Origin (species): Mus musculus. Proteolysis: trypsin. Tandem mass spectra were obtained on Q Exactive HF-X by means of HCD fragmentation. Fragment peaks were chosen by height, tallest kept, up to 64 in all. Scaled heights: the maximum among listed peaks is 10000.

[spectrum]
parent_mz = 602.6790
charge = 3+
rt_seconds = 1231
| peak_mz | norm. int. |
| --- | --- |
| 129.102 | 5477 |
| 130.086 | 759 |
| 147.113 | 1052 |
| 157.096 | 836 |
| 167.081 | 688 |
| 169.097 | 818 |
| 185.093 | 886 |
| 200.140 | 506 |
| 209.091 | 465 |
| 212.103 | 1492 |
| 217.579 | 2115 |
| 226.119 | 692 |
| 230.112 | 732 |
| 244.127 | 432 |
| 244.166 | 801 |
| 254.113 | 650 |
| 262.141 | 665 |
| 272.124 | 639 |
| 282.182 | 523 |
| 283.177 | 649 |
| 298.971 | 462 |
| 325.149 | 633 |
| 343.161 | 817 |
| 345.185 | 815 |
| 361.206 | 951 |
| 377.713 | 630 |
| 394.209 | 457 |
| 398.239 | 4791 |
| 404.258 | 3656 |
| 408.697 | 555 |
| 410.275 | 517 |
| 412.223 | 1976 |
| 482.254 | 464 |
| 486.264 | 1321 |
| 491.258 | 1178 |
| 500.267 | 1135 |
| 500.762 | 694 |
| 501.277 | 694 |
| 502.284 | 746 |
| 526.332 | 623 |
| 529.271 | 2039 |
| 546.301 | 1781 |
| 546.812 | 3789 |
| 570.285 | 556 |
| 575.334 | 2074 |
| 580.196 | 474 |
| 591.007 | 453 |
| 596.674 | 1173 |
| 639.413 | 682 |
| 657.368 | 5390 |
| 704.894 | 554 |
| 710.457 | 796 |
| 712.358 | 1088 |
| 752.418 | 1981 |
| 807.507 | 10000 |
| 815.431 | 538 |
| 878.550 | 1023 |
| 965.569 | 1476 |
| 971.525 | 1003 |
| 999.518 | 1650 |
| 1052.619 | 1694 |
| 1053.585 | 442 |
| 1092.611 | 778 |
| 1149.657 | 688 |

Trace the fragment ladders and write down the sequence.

Neutral mass 1805.015 Da (precursor m/z 602.6790, 3+).

y series, C-terminal end first, starting from the mass of water plus a proton (19.018):
y1 147.113: +128.095 = K
y2 244.166: +97.053 = P
y4 398.239: +154.073 = possibly G + P (order not shown)
y5 526.332: +128.093 = K
y6 639.413: +113.081 = L/I
y7 710.457: +71.044 = A
y8 807.507: +97.050 = P
y9 878.550: +71.043 = A
y10 965.569: +87.019 = S
y11 1052.619: +87.050 = S
y12 1149.657: +97.038 = P
Intact peptide (MH+) less the final y ion: 656.37 = an unassigned stretch

b series | from N-terminus | start H+ (1.007):
b 345.185: +344.178 = an unassigned stretch
b 529.271: +184.086 = possibly P + S (order not shown)
b 657.368: +128.097 = K
b 999.518: +342.150 = an unassigned stretch

Result: <344.178><184.086>KPSSAPALK<154.073>PK, incomplete where a mass is shown. Each L may be isoleucine.

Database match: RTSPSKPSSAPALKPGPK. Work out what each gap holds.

344.178 Da is RTS, whose residues add up to 344.181.
184.086 Da is PS, whose residues add up to 184.085.
154.073 Da is PG, whose residues add up to 154.074.
Total: 1805.016 Da calculated, 1805.015 Da from the precursor.

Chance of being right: 99%
Peaks accounted for:
- y1-18, 129.102
- y1-17, 130.086
- y1, 147.113
- internal-SP-28, 157.096
- internal-SP-18, 167.081
- internal-AP, 169.097
- internal-SP, 185.093
- y2, 244.166
- internal-SPS-18, 254.113
- internal-SPS, 272.124
- internal-PAL, 282.182
- y3-18, 283.177
- internal-PSSA, 343.161
- b3, 345.185
- b7(2+), 377.713
- y4, 398.239
- y8(2+), 404.258
- internal-PALK, 410.275
- b8-18(2+), 412.223
- b10-18(2+), 491.258
- b10(2+), 500.267
- a5, 501.277
- y5, 526.332
- b5, 529.271
- y12(2+), 575.334
- parent-18(3+), 596.674
- y6, 639.413
- b6, 657.368
- b14(2+), 704.894
- y7, 710.457
- y8, 807.507
- y9, 878.550
- y10, 965.569
- a10, 971.525
- b10, 999.518
- y11, 1052.619
- y12, 1149.657